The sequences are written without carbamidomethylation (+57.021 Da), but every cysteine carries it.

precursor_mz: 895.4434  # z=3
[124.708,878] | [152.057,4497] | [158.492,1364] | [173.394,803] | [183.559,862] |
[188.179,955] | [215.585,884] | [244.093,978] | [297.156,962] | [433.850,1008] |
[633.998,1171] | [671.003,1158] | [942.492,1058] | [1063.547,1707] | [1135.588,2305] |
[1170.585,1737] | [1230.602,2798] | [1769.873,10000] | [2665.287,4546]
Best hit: QDTAGSELLPQAKDPETTAQWIER
Confidence: 0.60
Assignments: 1769.873 is y15, 1230.602 is y10, 1170.585 is y21++, 244.093 is b2, 297.156 is int. PQA

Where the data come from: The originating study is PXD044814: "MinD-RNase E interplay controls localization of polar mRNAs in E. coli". The biological source of the sample is Escherichia coli. Minicells purified and lysed; anti-GFP pull-down of MS2-GFP-bound mRNA-protein complexes; on-bead trypsin digestion, C18 stage tips; nano-UPLC (Easy-nLC1000) 240-min gradient on Q Exactive Plus, HCD; MaxQuant/Perseus analysis. Sample conditions: strain: chi1488 (minicell-producing); material: minicells (cell poles); extract: anti-GFP pull-down of MS2-GFP-bound RNA, on-bead tryptic digest. The digesting enzyme was trypsin. Acquisition instrument: Q Exactive Plus. The peak lists were processed by MaxQuant, which moves fragments of known charge to their 1+ m/z.